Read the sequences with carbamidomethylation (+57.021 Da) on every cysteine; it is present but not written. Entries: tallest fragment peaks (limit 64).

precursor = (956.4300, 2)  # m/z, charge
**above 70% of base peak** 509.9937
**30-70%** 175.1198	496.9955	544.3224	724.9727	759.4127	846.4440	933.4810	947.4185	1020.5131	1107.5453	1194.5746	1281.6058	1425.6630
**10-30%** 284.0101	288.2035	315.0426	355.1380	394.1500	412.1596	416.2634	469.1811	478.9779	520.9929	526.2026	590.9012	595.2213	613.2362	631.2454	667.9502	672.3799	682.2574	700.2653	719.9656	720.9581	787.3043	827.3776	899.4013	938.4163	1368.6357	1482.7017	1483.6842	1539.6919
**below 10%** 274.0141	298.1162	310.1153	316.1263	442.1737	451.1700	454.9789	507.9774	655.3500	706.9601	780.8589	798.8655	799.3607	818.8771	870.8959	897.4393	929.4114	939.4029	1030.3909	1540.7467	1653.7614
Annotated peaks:
| m/z | ion |
|---|---|
| 175.1198 | y(1) |
| 288.2035 | y(2) |
| 416.2634 | y(3) |
| 544.3224 | y(4) |
| 672.3799 | y(5) |
| 759.4127 | y(6) |
| 846.4440 | y(7) |
| 933.4810 | y(8) |
| 1020.5131 | y(9) |
| 1107.5453 | y(10) |
| 1194.5746 | y(11) |
| 1281.6058 | y(12) |
| 1368.6357 | y(13) |
| 1425.6630 | y(14) |
| 1482.7017 | y(15) |
| 1539.6919 | y(16) |
| 798.8655 | y(17)++ |
| 1653.7614 | y(18) |
| 827.3776 | y(18)++ |
| 870.8959 | y(19)++ |
| 899.4013 | y(20)++ |
| 316.1263 | b(5) |
| 631.2454 | b(10) |
| 655.3500 | y(5)-NH3 |
| 298.1162 | b(5)-H2O |
| 355.1380 | b(6)-H2O |
| 412.1596 | b(7)-H2O |
| 469.1811 | b(8)-H2O |
| 526.2026 | b(9)-H2O |
| 613.2362 | b(10)-H2O |
| 700.2653 | b(11)-H2O |
| 787.3043 | b(12)-H2O |
| 947.4185 | precursor-H2O++ |
| 799.3607 | y(17)++ isotope |
Leading candidate: GGGSGGGGGSSSSSSSSQQQLR - 99%
Modifications: none; Chemical formula: C70H118N28O35; Precursor error: +7.3 ppm; Intensity explained: 65%; Bond coverage: 20 of 21; Source protein: Zinc finger C3H1 domain-containing protein (ZFC3H1, O60293); Residues: 63-84; Neutral mass: 1910.845 Da; Order taken from the database: none

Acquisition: Sample source (organism): Homo sapiens. The sample was digested using trypsin. The fragments were produced by HCD.